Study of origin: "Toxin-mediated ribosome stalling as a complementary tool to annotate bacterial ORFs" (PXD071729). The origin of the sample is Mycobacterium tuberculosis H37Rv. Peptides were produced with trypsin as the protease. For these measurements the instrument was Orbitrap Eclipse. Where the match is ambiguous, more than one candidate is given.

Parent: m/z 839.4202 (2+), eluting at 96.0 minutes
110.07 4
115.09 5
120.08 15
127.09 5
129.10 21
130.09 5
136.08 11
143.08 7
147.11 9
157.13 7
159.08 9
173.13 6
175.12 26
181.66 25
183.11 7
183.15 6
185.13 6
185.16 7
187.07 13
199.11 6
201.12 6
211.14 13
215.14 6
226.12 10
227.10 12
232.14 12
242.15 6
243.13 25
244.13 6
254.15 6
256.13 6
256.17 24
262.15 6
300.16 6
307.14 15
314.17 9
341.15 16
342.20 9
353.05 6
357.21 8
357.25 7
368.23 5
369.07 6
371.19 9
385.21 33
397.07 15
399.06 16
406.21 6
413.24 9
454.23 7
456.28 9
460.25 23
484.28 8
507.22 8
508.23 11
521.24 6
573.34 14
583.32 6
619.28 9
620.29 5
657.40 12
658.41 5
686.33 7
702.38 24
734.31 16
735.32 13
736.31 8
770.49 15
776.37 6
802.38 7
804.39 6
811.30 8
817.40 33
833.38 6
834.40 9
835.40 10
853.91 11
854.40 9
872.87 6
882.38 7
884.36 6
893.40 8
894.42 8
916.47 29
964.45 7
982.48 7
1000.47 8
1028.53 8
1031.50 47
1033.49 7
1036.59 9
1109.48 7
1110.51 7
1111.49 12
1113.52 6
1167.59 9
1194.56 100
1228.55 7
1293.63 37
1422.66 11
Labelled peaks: 115.09 = a2, 136.08 = imm. Y, 143.08 = b2, 175.12 = y1, 256.17 = b3, 300.16 = int. ELG, 314.17 = int. ALE, 342.20 = int. LEV, 357.21 = a4, 385.21 = b4, 456.28 = a5, 460.25 = y4, 484.28 = b5, 573.34 = y5, 702.38 = y6, 817.40 = y7, 916.47 = y8, 1031.50 = y9, 1194.56 = y10, 1293.63 = y11
Best candidate: AALEVYDVDELGLDR [99%]
Modifications: none
Monoisotopic mass: 1676.8257 Da
Precursor error: +0.1 ppm
Matched intensity: 39%
Bonds covered: 11 of 14
Species: Mycobacterium tuberculosis
Order taken from the database: G12-D14